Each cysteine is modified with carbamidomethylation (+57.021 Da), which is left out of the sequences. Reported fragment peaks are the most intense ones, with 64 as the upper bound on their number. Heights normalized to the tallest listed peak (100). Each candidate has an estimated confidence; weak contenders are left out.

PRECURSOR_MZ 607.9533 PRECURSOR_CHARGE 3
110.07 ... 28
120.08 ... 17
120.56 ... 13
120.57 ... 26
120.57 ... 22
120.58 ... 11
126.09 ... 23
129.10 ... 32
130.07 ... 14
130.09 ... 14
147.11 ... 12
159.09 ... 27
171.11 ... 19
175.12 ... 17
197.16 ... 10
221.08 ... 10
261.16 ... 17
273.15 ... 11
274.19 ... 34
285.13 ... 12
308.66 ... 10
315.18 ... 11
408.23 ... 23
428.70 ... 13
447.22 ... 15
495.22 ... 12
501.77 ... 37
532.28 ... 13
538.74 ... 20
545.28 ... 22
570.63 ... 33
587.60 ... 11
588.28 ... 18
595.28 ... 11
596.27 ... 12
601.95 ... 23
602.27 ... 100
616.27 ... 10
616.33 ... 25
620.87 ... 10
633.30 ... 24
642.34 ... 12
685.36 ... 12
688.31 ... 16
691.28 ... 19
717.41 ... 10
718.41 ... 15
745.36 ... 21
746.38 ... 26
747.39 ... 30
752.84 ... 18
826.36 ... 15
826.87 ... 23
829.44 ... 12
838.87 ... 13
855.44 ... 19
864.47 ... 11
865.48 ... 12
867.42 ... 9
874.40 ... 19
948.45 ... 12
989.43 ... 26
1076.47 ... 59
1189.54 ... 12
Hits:
* [Acetyl]-KFEWLSDEEAHFNK | 90%
Molecular formula: C84H116N20O26
Precursor error: +0.6 ppm
Bonds covered: 13 of 13
Source protein: Mitotic chromosome and X-chromosome-associated protein mix-1 (mix-1, Q09591)
Location: 952-965
Precursor neutral mass: 1820.838 Da
Assignments:
| m/z | ion |
|---|---|
| 147.11 | y1 +K |
| 261.16 | y2 +N |
| 408.23 | y3 +F |
| 545.28 | y4 +H |
| 273.15 | y4++ |
| 616.33 | y5 +A |
| 308.66 | y5++ |
| 745.36 | y6 +E |
| 874.40 | y7 +E |
| 989.43 | y8 +D |
| 495.22 | y8++ |
| 1076.47 | y9 +S |
| 538.74 | y9++ |
| 1189.54 | y10 +L |
| 595.28 | y10++ |
| 688.31 | y11++ +W |
| 752.84 | y12++ +E |
| 826.36 | y13++ +F |
| 171.11 | b1 +[Acetyl]-K |
| 447.22 | b3 +FE |
| 633.30 | b4 +W |
| 746.38 | b5 +L |
| 948.45 | b7 +SD |
| 129.10 | y1-H2O |
| 130.09 | y1-NH3 |
| 428.70 | y7-H2O++ |
| 616.27 | b4-NH3 |
| 601.95 | precursor-H2O+++ |
| 602.27 | precursor-NH3+++ |
| 285.13 | internal-HF |
| 110.07 | imm(H) |
| 120.08 | imm(F) |
| 159.09 | imm(W) |
| 826.87 | y13++ isotope |

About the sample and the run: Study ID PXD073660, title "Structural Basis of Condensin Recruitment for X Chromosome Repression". Organism: Caenorhabditis elegans. The sample: treatment: BS3 cross-linking; dose: 0.5 mM BS3; extract: in-gel trypsin digest of cross-linked bands. Protease used: trypsin. Note that the instrument was Orbitrap Ascend.